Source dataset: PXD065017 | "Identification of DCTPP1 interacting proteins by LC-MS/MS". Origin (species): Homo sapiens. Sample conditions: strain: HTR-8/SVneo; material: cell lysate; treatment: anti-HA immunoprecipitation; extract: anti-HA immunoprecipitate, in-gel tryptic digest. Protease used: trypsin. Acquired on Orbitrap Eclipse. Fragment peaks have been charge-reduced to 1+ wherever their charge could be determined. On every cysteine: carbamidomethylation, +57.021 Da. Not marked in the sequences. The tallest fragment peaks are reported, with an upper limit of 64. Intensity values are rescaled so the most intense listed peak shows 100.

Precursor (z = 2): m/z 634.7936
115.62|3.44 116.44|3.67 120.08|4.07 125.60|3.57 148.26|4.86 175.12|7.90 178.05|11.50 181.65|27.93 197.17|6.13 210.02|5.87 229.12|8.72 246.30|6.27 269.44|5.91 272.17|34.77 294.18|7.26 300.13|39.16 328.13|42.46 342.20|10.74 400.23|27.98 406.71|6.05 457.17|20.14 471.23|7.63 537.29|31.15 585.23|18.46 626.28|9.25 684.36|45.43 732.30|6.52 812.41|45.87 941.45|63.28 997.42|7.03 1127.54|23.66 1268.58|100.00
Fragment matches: {"175.12": "y1", "272.17": "y2", "400.23": "y3", "537.29": "y4", "684.36": "y5", "812.41": "y6", "406.71": "y6++", "941.45": "y7", "471.23": "y7++", "1127.54": "y8", "328.13": "b2", "457.17": "b3", "585.23": "b4", "732.30": "b5", "997.42": "b7", "300.13": "a2", "626.28": "precursor-NH3++", "1268.58": "precursor", "120.08": "imm(F)"}
First choice: [Delta:H(2)C(2)]-DWEQFHQPR - strong
Calculated monoisotopic mass: 1267.5734 Da
Intensity explained: 84%
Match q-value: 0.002
Neutral mass: 1267.573 Da
Order not fixed by the main ion series: none